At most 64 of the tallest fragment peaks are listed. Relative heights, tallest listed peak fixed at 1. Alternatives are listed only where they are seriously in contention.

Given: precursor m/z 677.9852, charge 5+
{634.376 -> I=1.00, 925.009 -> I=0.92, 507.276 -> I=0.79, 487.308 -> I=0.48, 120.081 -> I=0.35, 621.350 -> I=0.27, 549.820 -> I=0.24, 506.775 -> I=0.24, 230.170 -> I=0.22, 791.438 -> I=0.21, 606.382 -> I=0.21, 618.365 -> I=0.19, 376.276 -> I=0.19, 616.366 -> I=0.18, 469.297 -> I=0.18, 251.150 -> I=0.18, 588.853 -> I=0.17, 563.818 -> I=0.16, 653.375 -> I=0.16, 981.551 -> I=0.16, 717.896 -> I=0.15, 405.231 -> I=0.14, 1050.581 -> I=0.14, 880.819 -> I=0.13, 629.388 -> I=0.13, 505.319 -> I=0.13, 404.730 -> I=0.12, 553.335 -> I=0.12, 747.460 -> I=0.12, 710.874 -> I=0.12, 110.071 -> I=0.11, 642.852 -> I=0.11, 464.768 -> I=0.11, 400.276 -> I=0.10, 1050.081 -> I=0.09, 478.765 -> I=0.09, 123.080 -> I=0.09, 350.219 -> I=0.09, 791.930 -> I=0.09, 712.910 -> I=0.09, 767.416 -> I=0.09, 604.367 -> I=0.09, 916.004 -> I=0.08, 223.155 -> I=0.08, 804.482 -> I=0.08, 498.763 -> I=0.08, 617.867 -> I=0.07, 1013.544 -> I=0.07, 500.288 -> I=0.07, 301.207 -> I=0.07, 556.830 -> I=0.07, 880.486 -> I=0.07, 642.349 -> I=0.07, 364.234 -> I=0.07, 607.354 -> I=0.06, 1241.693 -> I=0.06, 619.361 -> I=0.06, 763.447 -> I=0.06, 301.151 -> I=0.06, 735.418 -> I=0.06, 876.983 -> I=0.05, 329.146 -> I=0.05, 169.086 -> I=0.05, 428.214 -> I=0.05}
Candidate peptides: {"(tmt)-AVSFIGN(deam)GVVIHLPGLFEEAEK(tmt)NEK(tmt)": "probable"}
Modifications: a TMT 6/10/11-plex tag on the N-terminus, deamidation on N7, a TMT 6/10/11-plex tag on K22 and a TMT 6/10/11-plex tag on K25
Elemental formula: C147[13C]12H252N33[15N]3O44
Precursor mass error: -0.2 ppm
Protein: Adenylosuccinate synthetase isozyme 1 (Adss1, P28650)
Location: 94-118
Organism: Mus musculus
Observed mass: 3384.890 Da
Order not shown by the fragments: N7-I11, P14-F17, E21-K22
Fragment annotation:
m/z 110.07: imm H
m/z 120.08: imm F
m/z 223.16: internal-IH-CO
m/z 230.17: tag ion
m/z 251.15: internal-IH
m/z 301.21: b1
m/z 329.15: internal-GN(deam)GV
m/z 350.22: internal-VIH
m/z 364.23: internal-IHL
m/z 376.28: y1
m/z 400.28: b2
m/z 469.30: b3-H2O
m/z 487.31: b3
m/z 505.32: y2
m/z 553.34: y5(2+)
m/z 588.85: y6(2+)
m/z 606.38: a4
m/z 616.37: b4-H2O
m/z 619.36: y3
m/z 634.38: b4
m/z 653.38: y7(2+)
m/z 712.91: b12(2+)
m/z 717.90: y8(2+)
m/z 747.46: b5
m/z 804.48: b6
m/z 880.49: y20(3+)
m/z 880.82: y20(3+)+i
m/z 916.00: y12-H2O(2+)
m/z 925.01: y12(2+)
m/z 981.55: y13(2+)
m/z 1050.08: y14(2+)
m/z 1050.58: y14(2+)+i

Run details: The sample was sourced from Mus musculus. Sample conditions: strain: C57BL/6J; material: quadriceps muscle; extract: TiO2 phosphopeptide enrichment (acetyl-lysine flow-through); sex: male; mixed groups: young, aged, aged + Corylin, pooled reference. Proteins were subjected to digestion with trypsin. MS used: Orbitrap Fusion Lumos.